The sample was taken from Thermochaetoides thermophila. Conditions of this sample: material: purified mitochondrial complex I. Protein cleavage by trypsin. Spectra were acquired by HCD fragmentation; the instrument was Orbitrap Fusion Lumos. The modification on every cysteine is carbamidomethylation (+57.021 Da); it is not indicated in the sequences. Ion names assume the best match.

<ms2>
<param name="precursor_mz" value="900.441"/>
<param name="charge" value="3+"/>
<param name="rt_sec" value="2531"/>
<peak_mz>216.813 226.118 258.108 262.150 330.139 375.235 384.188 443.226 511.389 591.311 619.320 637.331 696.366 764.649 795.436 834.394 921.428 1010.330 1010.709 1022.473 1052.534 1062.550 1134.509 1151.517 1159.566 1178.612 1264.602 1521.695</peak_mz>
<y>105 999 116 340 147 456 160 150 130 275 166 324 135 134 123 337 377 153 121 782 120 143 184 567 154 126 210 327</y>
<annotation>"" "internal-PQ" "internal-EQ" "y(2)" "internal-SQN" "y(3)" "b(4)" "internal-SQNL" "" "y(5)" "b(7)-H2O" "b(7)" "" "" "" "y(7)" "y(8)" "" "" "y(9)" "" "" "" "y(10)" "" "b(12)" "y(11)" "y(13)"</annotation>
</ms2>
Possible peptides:
#1 GTPQPGVSQNLVEQLETSNETDISR [0.90]
Modifications: none | Formula: C111H183N33O45 | Explained intensity: 80% | Species: Chaetomium thermophilum | Precursor neutral mass: 2698.301 Da